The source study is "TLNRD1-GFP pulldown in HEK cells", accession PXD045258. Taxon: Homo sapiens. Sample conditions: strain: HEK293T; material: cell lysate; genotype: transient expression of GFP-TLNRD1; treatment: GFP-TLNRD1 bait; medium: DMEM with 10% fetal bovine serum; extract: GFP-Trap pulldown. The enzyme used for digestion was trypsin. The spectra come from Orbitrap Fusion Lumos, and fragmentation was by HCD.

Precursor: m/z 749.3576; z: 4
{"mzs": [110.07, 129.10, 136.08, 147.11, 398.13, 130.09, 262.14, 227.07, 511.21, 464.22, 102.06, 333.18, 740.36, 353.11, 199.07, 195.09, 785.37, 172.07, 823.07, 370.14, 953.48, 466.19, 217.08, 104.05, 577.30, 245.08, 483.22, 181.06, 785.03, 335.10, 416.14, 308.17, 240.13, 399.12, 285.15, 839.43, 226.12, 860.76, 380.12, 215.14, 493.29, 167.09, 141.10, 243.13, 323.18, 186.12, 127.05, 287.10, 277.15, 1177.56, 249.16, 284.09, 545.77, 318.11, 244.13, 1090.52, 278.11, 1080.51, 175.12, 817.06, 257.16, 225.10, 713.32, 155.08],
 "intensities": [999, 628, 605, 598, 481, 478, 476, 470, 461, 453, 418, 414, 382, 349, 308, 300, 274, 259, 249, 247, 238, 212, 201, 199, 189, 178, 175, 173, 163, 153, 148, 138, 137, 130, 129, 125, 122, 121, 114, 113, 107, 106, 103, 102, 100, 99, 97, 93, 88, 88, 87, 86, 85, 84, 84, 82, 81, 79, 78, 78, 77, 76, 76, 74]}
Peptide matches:
1. EDGNILGHK[Carbamidomethyl]LEYNYNSHNVYIMADK 0.35
2. EDGNILGH[Carbamidomethyl]KLEYNYNSHNVYIMADK 0.25
Precursor neutral mass: 2993.401 Da
Fragment matches for the leading candidate: 102.06 -> a1 | 104.05 -> immonium M | 110.07 -> immonium H | 129.10 -> y1-H2O | 130.09 -> y1-NH3 | 136.08 -> immonium Y | 147.11 -> y1 | 167.09 -> y3 2+ | 172.07 -> int GN | 195.09 -> int GH | 215.14 -> int LE-CO | 217.08 -> a2 | 225.10 -> int SH | 227.07 -> b2-H2O | 243.13 -> int LE | 244.13 -> y2-H2O | 245.08 -> b2 | 249.16 -> int YI-CO | 262.14 -> y2 | 277.15 -> int YI | 278.11 -> int YN | 284.09 -> b3-H2O | 285.15 -> int GNI | 287.10 -> int DGN | 308.17 -> int LGH | 318.11 -> int MAD | 323.18 -> int HK[Carbamidomethyl] | 333.18 -> y3 | 398.13 -> b4-H2O | 399.12 -> b4-NH3 | 416.14 -> b4 | 464.22 -> y4 | 493.29 -> int LGHK[Carbamidomethyl] | 511.21 -> b5-H2O | 545.77 -> y9 2+ | 577.30 -> y5 | 740.36 -> y6 | 785.03 -> y19 3+ | 785.37 -> y19 3+ 13C | 839.43 -> y7 | 953.48 -> y8 | 1090.52 -> y9 | 1177.56 -> y10